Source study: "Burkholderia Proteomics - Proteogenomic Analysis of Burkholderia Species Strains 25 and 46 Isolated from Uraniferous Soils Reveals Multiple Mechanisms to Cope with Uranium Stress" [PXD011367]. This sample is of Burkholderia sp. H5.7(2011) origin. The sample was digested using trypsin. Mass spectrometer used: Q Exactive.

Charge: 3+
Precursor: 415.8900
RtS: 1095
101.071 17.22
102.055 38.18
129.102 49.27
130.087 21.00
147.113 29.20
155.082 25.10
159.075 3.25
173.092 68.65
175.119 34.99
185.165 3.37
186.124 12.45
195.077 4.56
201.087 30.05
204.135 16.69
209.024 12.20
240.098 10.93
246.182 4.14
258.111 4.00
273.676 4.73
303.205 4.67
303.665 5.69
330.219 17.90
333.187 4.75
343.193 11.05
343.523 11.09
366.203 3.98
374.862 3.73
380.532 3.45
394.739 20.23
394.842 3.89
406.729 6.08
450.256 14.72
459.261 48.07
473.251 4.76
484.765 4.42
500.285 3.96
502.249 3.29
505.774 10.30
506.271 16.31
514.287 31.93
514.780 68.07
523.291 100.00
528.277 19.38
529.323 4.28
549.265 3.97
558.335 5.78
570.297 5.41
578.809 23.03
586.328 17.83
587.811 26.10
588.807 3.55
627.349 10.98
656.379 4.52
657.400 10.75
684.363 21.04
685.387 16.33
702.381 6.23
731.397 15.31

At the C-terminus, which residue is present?
Arginine (R).

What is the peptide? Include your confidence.
AEQEEISKRR (confidence 99%)

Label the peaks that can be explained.
y8++ (523.291), a2 (173.092), y8-NH3++ (514.780), y7++ (459.261), immonium E (102.055), y1 (175.119), y8-H2O++ (514.287), b2 (201.087), y9++ (587.811), y9-H2O++ (578.809), y6++ (394.739), y5++ (330.219), immonium Q (101.071), y7-H2O++ (450.256), y4++ (273.676), y4-NH3 (529.323)